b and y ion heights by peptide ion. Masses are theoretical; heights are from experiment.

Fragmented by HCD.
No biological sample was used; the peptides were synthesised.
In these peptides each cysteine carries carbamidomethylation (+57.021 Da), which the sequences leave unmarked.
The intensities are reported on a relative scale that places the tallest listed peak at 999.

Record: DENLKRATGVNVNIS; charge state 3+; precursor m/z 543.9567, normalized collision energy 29
  (1198.617,10) <b11>
  (1084.575,20) <b10>
  (928.485,10) <b8>
  (762.910,40) <b14²⁺>
  (706.368,999) <b13²⁺>
  (649.347,400) <b12²⁺>
  (599.812,739) <b11²⁺>
  (546.288,20) <y5>
  (542.791,110) <b10²⁺>
  (493.257,20) <b9²⁺>
  (472.204,30) <b4>
  (359.120,60) <b3>
  (245.077,50) <b2>
  (219.134,110) <y2>
  (106.050,190) <y1>

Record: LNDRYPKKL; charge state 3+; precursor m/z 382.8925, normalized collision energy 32
  (919.536,19) <y7>
  (887.473,166) <b7>
  (804.509,19) <y6>
  (759.378,37) <b6>
  (662.326,148) <b5>
  (648.408,19) <y5>
  (517.293,851) <y8²⁺>
  (508.288,204) <b8²⁺>
  (499.262,204) <b4>
  (485.345,148) <y4>
  (460.272,148) <y7²⁺>
  (444.240,37) <b7²⁺>
  (402.758,148) <y6²⁺>
  (388.292,92) <y3>
  (343.161,37) <b3>
  (260.197,999) <y2>
  (250.135,19) <b4²⁺>
  (228.134,74) <b2>
  (132.102,148) <y1>

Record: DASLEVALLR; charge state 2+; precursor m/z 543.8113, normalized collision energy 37
  (900.551,320) <y8>
  (813.519,300) <y7>
  (700.435,999) <y6>
  (571.393,729) <y5>
  (516.230,20) <b5>
  (472.324,460) <y4>
  (401.287,140) <y3>
  (387.187,20) <b4>
  (288.203,110) <y2>
  (274.103,300) <b3>
  (187.071,460) <b2>
  (175.119,250) <y1>

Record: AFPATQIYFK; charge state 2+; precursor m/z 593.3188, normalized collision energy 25
  (967.525,190) <y8>
  (870.472,30) <y7>
  (799.435,40) <y6>
  (557.800,20) <y9²⁺>
  (484.266,999) <y8²⁺>
  (219.113,50) <b2>

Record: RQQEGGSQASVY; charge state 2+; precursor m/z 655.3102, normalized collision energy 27
  (1128.539,200) <b11>
  (1029.471,999) <b10>
  (942.439,589) <b9>
  (871.402,421) <b8>
  (743.343,305) <b7>
  (656.311,273) <b6>
  (599.290,105) <b5>
  (567.277,11) <y5>
  (564.773,53) <b11²⁺>
  (542.268,284) <b4>
  (515.239,305) <b10²⁺>
  (471.723,620) <b9²⁺>
  (439.219,32) <y4>
  (436.204,337) <b8²⁺>
  (413.226,116) <b3>
  (372.175,137) <b7²⁺>
  (368.182,53) <y3>
  (328.659,53) <b6²⁺>
  (285.167,63) <b2>
  (281.150,463) <y2>
  (182.081,337) <y1>

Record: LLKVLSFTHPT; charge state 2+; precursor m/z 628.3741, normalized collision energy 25
  (1039.630,270) <b9>
  (1029.573,190) <y9>
  (901.478,579) <y8>
  (802.409,539) <y7>
  (689.325,380) <y6>
  (654.455,70) <b6>
  (602.293,110) <y5>
  (571.832,140) <y10²⁺>
  (568.845,40) <b10²⁺>
  (567.423,170) <b5>
  (520.319,130) <b9²⁺>
  (515.290,999) <y9²⁺>
  (455.225,60) <y4>
  (454.339,360) <b4>
  (355.270,130) <b3>
  (354.177,60) <y3>
  (227.175,130) <b2>
  (217.118,430) <y2>
  (120.066,20) <y1>

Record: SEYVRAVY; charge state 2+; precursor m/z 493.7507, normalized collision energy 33
  (899.462,30) <y7>
  (805.420,250) <b7>
  (770.420,999) <y6>
  (706.352,140) <b6>
  (635.315,100) <b5>
  (607.356,330) <y5>
  (508.288,140) <y4>
  (353.680,10) <b6²⁺>
  (318.161,30) <b5²⁺>
  (281.150,10) <y2>
  (217.082,320) <b2>
  (182.081,709) <y1>

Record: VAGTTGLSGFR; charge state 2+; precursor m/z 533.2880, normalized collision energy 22
  (966.500,240) <y10>
  (895.463,999) <y9>
  (838.442,130) <y8>
  (737.394,619) <y7>
  (687.367,20) <b8>
  (636.346,519) <y6>
  (600.335,60) <b7>
  (579.325,100) <y5>
  (487.251,20) <b6>
  (483.754,210) <y10²⁺>
  (466.241,290) <y4>
  (448.235,150) <y9²⁺>
  (430.230,210) <b5>
  (419.725,30) <y8²⁺>
  (379.209,130) <y3>
  (369.201,30) <y7²⁺>
  (329.182,230) <b4>
  (322.187,20) <y2>
  (228.134,130) <b3>
  (175.119,40) <y1>
  (171.113,689) <b2>

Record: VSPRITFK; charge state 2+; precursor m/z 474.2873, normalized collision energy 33
  (848.499,509) <y7>
  (801.462,260) <b7>
  (761.467,999) <y6>
  (664.414,40) <y5>
  (654.393,250) <b6>
  (553.346,40) <b5>
  (508.313,20) <y4>
  (440.262,30) <b4>
  (424.753,410) <y7²⁺>
  (395.229,30) <y3>
  (381.237,599) <y6²⁺>
  (327.700,20) <b6²⁺>
  (294.181,150) <y2>
  (187.108,270) <b2>
  (147.113,420) <y1>

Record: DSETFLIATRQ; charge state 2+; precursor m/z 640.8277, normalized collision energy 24
  (1134.579,150) <b10>
  (1078.589,40) <y9>
  (978.478,20) <b9>
  (949.547,220) <y8>
  (877.430,50) <b8>
  (848.499,370) <y7>
  (806.393,130) <b7>
  (701.430,669) <y6>
  (693.309,310) <b6>
  (588.346,809) <y5>
  (580.225,160) <b5>
  (567.793,30) <b10²⁺>
  (539.798,20) <y9²⁺>
  (475.262,999) <y4>
  (433.157,230) <b4>
  (404.225,310) <y3>
  (332.109,110) <b3>
  (303.178,150) <y2>
  (203.066,100) <b2>
  (147.076,120) <y1>

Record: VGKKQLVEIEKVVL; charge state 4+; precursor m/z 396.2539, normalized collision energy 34
  (1124.667,150) <b10>
  (995.625,90) <b9>
  (882.541,190) <b8>
  (753.498,210) <b7>
  (676.419,90) <b12²⁺>
  (654.430,679) <b6>
  (626.885,170) <b11²⁺>
  (587.376,100) <y5>
  (562.837,80) <b10²⁺>
  (541.346,200) <b5>
  (498.316,130) <b9²⁺>
  (458.334,160) <y4>
  (451.282,50) <b12³⁺>
  (441.774,200) <b8²⁺>
  (433.275,50) <y11³⁺>
  (413.287,60) <b4>
  (377.253,160) <b7²⁺>
  (327.719,160) <b6²⁺>
  (285.192,60) <b3>
  (271.176,30) <b5²⁺>
  (231.170,100) <y2>
  (157.097,100) <b2>
  (132.102,999) <y1>